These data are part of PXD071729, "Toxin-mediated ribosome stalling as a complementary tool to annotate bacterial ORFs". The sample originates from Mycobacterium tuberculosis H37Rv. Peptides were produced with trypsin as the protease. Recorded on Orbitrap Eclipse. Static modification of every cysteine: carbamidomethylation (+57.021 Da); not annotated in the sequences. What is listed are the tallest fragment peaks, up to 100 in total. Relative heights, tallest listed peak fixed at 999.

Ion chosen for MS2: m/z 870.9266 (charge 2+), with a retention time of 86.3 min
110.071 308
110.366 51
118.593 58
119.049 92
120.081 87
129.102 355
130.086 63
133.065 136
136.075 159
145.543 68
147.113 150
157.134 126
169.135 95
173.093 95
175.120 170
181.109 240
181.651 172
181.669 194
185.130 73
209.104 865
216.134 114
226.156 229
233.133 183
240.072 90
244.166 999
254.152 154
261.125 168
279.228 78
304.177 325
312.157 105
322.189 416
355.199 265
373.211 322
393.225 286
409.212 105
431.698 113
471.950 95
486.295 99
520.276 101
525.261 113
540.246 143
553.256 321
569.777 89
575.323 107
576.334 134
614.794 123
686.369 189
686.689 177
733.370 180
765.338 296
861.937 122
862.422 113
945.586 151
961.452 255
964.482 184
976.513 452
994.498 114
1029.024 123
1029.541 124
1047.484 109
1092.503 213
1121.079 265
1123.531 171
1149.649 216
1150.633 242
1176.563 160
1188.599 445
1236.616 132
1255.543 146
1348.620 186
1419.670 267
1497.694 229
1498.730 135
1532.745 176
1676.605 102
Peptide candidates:
#1 HAIACPDPVMYLEPK: 99%
Formula: C78H121N19O22S2 | Theoretical neutral mass: 1739.8375 Da | Precursor error: +0.7 ppm | Protein's organism: Mycobacterium tuberculosis | Neutral mass: 1739.839 Da
Assigned peaks:
110.071: immonium H
129.102: y1-H2O+
130.086: y1-NH3+
136.075: immonium Y
147.113: y1+
157.134: int AI-CO
181.109: a2+
185.130: int AI
209.104: b2+
226.156: y2-H2O+
244.166: y2+
304.177: b3-H2O+
312.157: int DPV
322.189: b3+
355.199: y3-H2O+
373.211: y3+
393.225: b4+
431.698: b8++
486.295: y4+
525.261: a5+
540.246: int PDPVM
553.256: b5+
765.338: b7+
861.937: p-H2O++
862.422: p-NH3++
961.452: b9+
976.513: y8+
1092.503: b10+
1188.599: y10+
1255.543: b11+
1348.620: y11+
1419.670: y12+
1497.694: b13+
1532.745: y13+